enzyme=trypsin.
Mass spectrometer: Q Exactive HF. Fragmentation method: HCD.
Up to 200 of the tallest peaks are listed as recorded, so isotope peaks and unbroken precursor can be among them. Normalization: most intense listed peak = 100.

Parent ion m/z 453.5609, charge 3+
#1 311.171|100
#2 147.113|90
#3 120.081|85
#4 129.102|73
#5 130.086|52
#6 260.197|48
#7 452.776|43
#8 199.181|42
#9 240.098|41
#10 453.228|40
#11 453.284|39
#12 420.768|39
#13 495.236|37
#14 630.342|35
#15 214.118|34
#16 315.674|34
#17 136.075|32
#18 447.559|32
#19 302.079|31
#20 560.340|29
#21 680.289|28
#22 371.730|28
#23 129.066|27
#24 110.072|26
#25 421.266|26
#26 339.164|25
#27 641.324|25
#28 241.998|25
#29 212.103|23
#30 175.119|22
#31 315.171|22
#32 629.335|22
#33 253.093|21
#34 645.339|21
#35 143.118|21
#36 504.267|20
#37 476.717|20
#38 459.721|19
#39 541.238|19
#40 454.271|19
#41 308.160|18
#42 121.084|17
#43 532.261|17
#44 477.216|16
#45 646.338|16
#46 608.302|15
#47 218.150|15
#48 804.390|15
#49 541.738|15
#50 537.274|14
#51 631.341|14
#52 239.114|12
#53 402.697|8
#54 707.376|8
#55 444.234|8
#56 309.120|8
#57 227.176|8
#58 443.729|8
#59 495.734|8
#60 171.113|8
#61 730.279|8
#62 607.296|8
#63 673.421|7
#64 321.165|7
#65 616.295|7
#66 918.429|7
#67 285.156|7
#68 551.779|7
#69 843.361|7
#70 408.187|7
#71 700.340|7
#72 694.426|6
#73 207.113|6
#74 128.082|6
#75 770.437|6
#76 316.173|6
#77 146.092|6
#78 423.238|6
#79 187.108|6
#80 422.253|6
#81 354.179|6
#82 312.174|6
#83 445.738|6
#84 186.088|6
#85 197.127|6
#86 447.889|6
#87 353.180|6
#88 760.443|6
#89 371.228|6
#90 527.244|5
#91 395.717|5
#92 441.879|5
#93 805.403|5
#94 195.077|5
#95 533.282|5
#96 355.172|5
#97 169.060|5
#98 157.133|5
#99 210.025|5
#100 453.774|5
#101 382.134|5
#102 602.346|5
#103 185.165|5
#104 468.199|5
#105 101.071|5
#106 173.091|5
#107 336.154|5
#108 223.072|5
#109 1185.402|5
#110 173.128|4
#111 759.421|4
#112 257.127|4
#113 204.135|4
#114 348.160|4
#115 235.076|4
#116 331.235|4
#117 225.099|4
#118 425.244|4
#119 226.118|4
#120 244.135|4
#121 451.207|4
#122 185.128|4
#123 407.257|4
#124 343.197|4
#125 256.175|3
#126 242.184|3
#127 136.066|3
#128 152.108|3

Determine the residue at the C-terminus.
Lysine, i.e. K.

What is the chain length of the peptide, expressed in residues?
Peptide length = 11 residues.

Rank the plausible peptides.
QQLANYHDELK (confidence 99%)

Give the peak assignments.
101.071 is a_1 | 110.072 is imm H | 129.102 is y_1-18 | 130.086 is y_1-17 | 136.075 is imm Y | 147.113 is y_1 | 239.114 is b_2-18 | 240.098 is b_2-17 | 242.184 is y_2-18 | 257.127 is b_2 | 260.197 is y_2 | 321.165 is y_5^2 | 353.180 is b_3-17 | 371.228 is y_3-18 | 382.134 is int. HDE | 402.697 is y_6^2 | 423.238 is b_4-18 | 447.559 is parent-18^3 | 447.889 is parent-18^3 isotope | 451.207 is y_7-17^2 | 459.721 is y_7^2 | 476.717 is b_8-18^2 | 477.216 is b_8-18^2 isotope | 495.236 is y_8^2 | 495.734 is y_8^2 isotope | 504.267 is y_4 | 537.274 is b_5-18 | 541.238 is b_9-18^2 | 541.738 is b_9-18^2 isotope | 551.779 is y_9^2 | 607.296 is y_10-17^2 | 641.324 is y_5 | 700.340 is b_6-18 | 804.390 is y_6 | 918.429 is y_7

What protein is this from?
ATP synthase subunit alpha (atpA, A0A3S6QPP2, Liquorilactobacillus hordei), residues 14 to 24.

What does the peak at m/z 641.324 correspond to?
The ion at m/z 641.324 is y_5, corresponding to the last 5 residues (HDELK), charge 1+.

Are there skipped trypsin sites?
No missed sites.

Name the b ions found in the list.
b2.